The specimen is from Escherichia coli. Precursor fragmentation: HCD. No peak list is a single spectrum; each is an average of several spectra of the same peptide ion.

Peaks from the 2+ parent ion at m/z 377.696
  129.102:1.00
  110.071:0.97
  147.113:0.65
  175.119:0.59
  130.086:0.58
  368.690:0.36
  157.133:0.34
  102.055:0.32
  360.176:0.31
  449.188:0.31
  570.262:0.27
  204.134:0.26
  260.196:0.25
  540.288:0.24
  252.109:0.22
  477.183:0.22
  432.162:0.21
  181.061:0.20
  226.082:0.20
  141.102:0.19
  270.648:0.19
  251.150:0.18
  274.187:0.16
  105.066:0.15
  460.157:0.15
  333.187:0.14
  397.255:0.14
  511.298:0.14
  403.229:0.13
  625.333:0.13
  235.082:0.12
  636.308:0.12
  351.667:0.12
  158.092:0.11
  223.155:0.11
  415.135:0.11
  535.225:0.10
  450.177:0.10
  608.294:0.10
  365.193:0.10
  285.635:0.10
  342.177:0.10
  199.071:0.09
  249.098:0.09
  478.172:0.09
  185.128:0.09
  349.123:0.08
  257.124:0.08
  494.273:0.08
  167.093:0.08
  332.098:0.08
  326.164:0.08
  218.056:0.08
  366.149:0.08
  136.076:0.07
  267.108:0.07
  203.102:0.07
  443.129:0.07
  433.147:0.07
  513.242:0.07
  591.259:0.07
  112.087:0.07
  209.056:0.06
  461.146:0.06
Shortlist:
#1 ALGHGDGK, very strong
Chemical formula: C31H51N11O11
From protein: Deoxyribose-phosphate aldolase (deoC, P0A6L0)
Residues: 247-254
Annotated peaks:
147.113  y1
204.134  y2
513.242  y5
257.124  y5++
570.262  y6
285.635  y6++
342.177  y7++
185.128  b2
129.102  y1-H2O
130.086  y1-NH3
157.133  a2
368.690  prec-H2O++
252.109  int GHG
365.193  int LGHG
110.071  H immonium